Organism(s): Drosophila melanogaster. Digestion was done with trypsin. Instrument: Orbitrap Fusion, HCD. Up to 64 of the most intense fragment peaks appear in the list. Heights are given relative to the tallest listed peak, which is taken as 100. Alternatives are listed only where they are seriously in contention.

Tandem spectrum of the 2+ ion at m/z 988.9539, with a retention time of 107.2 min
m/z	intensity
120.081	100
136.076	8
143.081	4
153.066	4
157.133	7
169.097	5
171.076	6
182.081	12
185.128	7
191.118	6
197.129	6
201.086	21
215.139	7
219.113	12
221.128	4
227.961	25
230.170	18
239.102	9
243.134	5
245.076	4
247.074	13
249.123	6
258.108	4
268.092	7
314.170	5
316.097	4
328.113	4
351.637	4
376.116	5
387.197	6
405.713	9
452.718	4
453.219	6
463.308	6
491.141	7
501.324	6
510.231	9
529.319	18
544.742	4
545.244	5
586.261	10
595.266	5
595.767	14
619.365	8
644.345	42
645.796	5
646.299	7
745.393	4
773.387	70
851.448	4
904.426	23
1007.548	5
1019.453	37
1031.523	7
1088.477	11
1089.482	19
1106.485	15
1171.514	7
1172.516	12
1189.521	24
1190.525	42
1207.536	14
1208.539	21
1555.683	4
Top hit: [TMT6plex]-S[Formyl]LADEMDSTFAELAGY
ID confidence: highly likely
PTMs: a TMT 6/10/11-plex tag on the N-terminus and formylation on S1
Calculated mass: 1975.8924 Da
Matched intensity: 64%
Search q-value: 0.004
Taxon: Drosophila melanogaster
Ions assigned: 120.08 = Imm-F, 136.08 = Imm-Y, 157.13 = int LA-CO, 182.08 = y(1), 185.13 = int LA, 191.12 = int FA-CO, 201.09 = int AE, 215.14 = int EL-CO, 219.11 = int FA, 221.13 = int TF-CO, 230.17 = intact tag, 239.10 = y(2), 243.13 = int EL, 245.08 = int DE, 247.07 = int MD, 249.12 = int TF, 314.17 = int AEL, 376.12 = int DEM, 491.14 = int DEMD, 501.32 = a(3), 529.32 = b(3), 644.35 = b(4), 745.39 = a(5), 773.39 = b(5), 904.43 = b(6), 1019.45 = b(7), 1088.48 = b(8)-H2O, 1106.49 = b(8), 1189.52 = b(9)-H2O, 1207.54 = b(9)